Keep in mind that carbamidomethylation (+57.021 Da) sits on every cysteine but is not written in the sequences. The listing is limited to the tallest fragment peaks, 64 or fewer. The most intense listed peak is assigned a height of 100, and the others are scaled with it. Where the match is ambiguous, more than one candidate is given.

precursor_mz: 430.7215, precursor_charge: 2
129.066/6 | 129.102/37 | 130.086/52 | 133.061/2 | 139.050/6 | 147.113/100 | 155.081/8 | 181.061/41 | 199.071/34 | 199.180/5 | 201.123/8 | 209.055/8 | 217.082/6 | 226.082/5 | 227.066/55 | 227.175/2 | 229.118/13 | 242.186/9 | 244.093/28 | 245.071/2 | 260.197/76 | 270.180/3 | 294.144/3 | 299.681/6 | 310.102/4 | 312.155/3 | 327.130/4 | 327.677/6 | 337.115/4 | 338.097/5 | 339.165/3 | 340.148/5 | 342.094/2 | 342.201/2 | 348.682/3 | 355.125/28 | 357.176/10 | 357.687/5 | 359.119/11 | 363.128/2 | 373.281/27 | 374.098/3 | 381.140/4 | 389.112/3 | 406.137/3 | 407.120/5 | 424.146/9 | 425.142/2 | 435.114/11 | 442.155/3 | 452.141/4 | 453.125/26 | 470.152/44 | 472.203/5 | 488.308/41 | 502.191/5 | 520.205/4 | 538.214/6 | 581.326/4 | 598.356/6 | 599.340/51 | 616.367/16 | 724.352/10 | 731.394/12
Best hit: EDQDLLK
Match confidence: 0.99
Modifications: none
Molecular formula: C36H61N9O15
Precursor mass error: -0.3 ppm
Assignments:
y1	147.113
y2	260.197
b2-H2O	227.066
y1-NH3	130.086
y5-NH3	599.340
b4-H2O	470.152
y4	488.308
y1-H2O	129.102
internal DQ	244.093
b3-H2O	355.125
y3	373.281
y5	616.367
internal DL	229.118
y6	731.394
internal DQD	359.119
internal QDL	357.176
y2-H2O	242.186
internal DL-CO	201.123
y5-H2O	598.356
a2	217.082
y5-H2O²⁺	299.681
y6-NH3²⁺	357.687
internal DQDL	472.203
internal LL-CO	199.180
internal LL	227.175
internal DLL	342.201

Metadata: MS/MS fragmentation: HCD. Sample: chemically synthesised peptides.